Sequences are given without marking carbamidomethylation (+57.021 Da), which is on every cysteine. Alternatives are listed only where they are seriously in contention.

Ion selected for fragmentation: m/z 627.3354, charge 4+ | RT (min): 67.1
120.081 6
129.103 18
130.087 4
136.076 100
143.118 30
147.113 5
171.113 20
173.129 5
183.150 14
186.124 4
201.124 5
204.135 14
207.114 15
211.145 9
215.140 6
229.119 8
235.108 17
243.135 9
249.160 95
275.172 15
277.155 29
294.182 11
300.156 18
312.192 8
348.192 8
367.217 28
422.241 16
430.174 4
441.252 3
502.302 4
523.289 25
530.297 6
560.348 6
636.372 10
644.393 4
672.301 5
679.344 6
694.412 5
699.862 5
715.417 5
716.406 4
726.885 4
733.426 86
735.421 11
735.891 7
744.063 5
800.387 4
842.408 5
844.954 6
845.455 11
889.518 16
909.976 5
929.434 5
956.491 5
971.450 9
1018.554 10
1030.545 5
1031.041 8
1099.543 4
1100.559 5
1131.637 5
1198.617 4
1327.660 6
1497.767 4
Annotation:
y1+: 147.113
y2+: 204.135
y3+: 275.172
y4+: 422.241
y5+: 523.289
y6+: 636.372
y7+: 733.426
y7++: 367.217
y9+: 889.518
y10+: 1018.554
y11+: 1131.637
y15++: 844.954
y18++: 1030.545
y20+++: 744.063
b2+: 277.155
b3+: 348.192
y1-H2O+: 129.103
y1-NH3+: 130.087
y2-H2O+: 186.124
y7-H2O+: 715.417
y7-NH3+: 716.406
b11-H2O++: 679.344
b12-H2O++: 735.891
a2+: 249.160
internal-AV-CO: 143.118
internal-AV: 171.113
internal-PL-CO: 183.150
internal-VE-CO: 201.124
internal-YA-CO: 207.114
internal-PL: 211.145
internal-LT: 215.140
internal-VE: 229.119
internal-YA: 235.108
internal-EL: 243.135
internal-PLT-H2O: 294.182
internal-AVE: 300.156
internal-PLT: 312.192
internal-EHY: 430.174
internal-PLTFA: 530.297
Imm-F: 120.081
Imm-Y: 136.076
y15++ isotope: 845.455
y18++ isotope: 1031.041
Sequence: LYAVELEHYEKLEGVPLTFAGK - high, 99%
PTMs: none | Elemental formula: C118H180N26O34 | Calculated monoisotopic mass: 2505.3155 Da | Mass error: -1.2 ppm | Share of listed intensity explained: 87% | Bonds covered: 14 of 21 | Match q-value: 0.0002 | Protein: Proteasome subunit beta (prcB, P9WHT9) | Residues: 115-136 | Species: Mycobacterium tuberculosis | Stretches of unproven order: L1-Y2, E5-E7, H8-K11, G14-V15

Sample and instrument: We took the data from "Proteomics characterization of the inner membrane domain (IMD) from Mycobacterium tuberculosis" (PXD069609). The sample material stems from Mycobacterium tuberculosis TBR27. Protease used: trypsin. The spectra were recorded on Q Exactive.